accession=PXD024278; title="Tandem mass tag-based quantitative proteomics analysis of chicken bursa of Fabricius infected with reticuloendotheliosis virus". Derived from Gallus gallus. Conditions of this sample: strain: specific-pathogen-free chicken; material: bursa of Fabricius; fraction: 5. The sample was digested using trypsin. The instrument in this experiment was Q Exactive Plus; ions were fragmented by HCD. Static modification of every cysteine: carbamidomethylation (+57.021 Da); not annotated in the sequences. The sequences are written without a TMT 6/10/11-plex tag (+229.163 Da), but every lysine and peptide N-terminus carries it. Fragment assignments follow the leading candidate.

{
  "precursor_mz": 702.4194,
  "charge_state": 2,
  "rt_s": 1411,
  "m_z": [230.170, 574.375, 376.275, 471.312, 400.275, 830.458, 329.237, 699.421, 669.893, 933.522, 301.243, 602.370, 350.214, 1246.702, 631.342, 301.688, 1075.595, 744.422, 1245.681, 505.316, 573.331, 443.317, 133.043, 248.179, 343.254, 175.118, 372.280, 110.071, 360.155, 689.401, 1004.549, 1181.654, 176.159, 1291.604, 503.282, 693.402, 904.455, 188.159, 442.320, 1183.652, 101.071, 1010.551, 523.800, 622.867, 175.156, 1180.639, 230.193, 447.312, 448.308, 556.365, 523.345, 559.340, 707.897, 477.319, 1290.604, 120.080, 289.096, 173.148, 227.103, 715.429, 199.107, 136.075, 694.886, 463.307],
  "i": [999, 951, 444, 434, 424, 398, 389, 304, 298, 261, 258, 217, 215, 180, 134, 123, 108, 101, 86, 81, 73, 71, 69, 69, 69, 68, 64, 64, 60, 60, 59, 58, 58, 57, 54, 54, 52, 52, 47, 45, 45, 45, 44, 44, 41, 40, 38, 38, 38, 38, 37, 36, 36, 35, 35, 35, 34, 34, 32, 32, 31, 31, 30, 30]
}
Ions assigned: y1 +K 376.275, y2 +T 477.319, y3 +P 574.375, y4 +D 689.401, y6 +PF 933.522, y7 +A 1004.549, y8 +A 1075.595, b1 +V 329.237, b2 +A 400.275, b3 +A 471.312, b5 +PF 715.429, b6 +D 830.458, y3-H2O 556.365, b8-H2O 1010.551, a1 301.243, a2 372.280, a3 443.317, int PT 199.107, int PFD 360.155, Imm-F 120.080, tag ion 230.170
Sequences that fit:
* VAAPFDPTK (confidence 0.99)
Modified residues: only the fixed ones | Monoisotopic mass: 1402.8226 Da | Mass error: +1.2 ppm | Bonds covered: 7 of 8 | Species: Gallus gallus | Residues the ladder does not order: P4-F5